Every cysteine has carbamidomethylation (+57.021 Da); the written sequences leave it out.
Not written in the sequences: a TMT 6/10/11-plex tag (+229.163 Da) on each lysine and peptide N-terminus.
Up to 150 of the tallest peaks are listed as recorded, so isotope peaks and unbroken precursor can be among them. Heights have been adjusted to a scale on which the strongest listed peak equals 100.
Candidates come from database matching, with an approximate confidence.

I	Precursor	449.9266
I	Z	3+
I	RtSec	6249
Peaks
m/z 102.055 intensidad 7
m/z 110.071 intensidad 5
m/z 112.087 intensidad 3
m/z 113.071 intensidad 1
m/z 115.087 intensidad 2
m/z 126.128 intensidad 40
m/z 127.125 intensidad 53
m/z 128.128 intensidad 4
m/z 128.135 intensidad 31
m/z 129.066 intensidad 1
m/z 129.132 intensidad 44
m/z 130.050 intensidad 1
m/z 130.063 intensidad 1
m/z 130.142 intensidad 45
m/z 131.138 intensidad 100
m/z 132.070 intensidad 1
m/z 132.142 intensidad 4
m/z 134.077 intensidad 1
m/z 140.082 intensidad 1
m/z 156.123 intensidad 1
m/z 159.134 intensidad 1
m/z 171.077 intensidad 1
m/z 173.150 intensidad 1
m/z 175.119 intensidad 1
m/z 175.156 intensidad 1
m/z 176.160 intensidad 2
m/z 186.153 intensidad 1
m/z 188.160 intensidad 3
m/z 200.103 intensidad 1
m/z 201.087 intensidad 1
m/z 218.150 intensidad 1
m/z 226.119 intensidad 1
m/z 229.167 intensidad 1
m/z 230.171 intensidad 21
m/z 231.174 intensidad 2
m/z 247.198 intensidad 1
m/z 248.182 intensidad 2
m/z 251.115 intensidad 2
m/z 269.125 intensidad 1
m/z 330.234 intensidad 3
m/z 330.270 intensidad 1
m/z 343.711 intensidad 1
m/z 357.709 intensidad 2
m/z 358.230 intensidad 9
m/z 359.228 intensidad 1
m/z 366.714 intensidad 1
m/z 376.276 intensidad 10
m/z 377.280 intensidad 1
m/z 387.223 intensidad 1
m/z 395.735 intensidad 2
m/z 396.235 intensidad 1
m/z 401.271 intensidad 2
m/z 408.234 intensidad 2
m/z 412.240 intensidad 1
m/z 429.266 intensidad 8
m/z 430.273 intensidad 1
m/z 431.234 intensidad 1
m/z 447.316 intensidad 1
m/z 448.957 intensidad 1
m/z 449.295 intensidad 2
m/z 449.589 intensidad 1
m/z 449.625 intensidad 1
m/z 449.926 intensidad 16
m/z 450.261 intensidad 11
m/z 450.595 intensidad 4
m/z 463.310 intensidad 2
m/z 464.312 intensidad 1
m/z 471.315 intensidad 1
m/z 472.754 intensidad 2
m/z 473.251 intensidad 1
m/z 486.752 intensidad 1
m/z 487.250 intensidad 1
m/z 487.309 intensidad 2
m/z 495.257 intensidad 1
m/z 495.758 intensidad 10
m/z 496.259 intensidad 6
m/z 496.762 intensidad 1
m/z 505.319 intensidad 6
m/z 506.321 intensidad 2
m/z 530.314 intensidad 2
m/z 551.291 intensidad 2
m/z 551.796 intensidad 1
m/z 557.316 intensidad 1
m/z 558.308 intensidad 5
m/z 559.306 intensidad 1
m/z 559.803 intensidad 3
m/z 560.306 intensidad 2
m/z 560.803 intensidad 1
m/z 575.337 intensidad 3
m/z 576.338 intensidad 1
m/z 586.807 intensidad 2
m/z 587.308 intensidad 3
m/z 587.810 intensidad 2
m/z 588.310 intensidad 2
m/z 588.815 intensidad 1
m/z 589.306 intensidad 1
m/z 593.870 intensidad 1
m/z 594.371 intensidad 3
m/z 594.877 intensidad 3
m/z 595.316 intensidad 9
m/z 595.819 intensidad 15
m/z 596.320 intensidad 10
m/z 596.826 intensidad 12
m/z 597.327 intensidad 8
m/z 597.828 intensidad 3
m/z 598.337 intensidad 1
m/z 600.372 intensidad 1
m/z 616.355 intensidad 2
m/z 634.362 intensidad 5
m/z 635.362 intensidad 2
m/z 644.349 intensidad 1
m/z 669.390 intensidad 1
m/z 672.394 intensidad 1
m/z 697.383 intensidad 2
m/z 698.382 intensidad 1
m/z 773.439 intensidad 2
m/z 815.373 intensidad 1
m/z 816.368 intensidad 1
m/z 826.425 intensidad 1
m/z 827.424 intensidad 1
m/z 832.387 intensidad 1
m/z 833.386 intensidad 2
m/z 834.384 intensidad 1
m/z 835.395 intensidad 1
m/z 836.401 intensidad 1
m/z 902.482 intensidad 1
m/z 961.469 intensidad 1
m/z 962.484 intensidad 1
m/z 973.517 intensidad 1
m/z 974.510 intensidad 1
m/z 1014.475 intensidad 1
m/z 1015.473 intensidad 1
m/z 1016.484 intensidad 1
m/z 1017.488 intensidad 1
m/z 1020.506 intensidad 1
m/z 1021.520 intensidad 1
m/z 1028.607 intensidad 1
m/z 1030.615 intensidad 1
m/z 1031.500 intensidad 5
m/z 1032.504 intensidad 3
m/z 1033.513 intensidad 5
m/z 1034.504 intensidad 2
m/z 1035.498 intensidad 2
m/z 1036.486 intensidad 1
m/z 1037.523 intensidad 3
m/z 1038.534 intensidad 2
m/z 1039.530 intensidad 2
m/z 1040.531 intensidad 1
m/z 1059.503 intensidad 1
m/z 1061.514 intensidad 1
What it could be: {"QAEREEK": "confident"}
Precursor error: +1.5 ppm
Share of listed intensity explained: 69%
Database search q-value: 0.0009
Protein's organism: Mus musculus
Order taken from the database: none
Peak labels:
m/z 102.055: imm. E
m/z 112.087: imm. R-17
m/z 126.128: reporter
m/z 127.125: reporter
m/z 128.128: reporter
m/z 128.135: reporter
m/z 129.132: reporter
m/z 130.142: reporter
m/z 131.138: reporter
m/z 132.142: reporter 13C
m/z 230.171: intact tag
m/z 231.174: intact tag 13C
m/z 330.234: a1
m/z 357.709: b4^2
m/z 358.230: b1
m/z 376.276: y1
m/z 377.280: y1 13C
m/z 387.223: y4-17^2
m/z 395.735: y4^2
m/z 396.235: y4^2 13C
m/z 401.271: a2
m/z 412.240: b2-17
m/z 429.266: b2
m/z 430.273: b2 13C
m/z 449.926: precursor^3
m/z 450.261: precursor^3 13C
m/z 450.595: precursor^3 13C2
m/z 486.752: b6^2
m/z 487.250: b6^2 13C
m/z 487.309: y2-18
m/z 505.319: y2
m/z 506.321: y2 13C
m/z 530.314: a3
m/z 558.308: b3
m/z 559.306: b3 13C
m/z 616.355: y3-18
m/z 634.362: y3
m/z 635.362: y3 13C
m/z 697.383: b4-17
m/z 698.382: b4-17 13C
m/z 773.439: y4-17
m/z 826.425: b5-17
m/z 827.424: b5-17 13C
m/z 902.482: y5-17
m/z 973.517: y6-17

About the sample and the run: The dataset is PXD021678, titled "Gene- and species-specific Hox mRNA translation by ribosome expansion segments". The sample comes from Mus musculus. Recorded for this sample: strain: C3H/10T1/2; material: cell lysate; extract: 4xS1m aptamer RNA pulldown, RNase A eluate. The protease used was trypsin. Instrument and fragmentation method: LTQ Orbitrap Elite, HCD.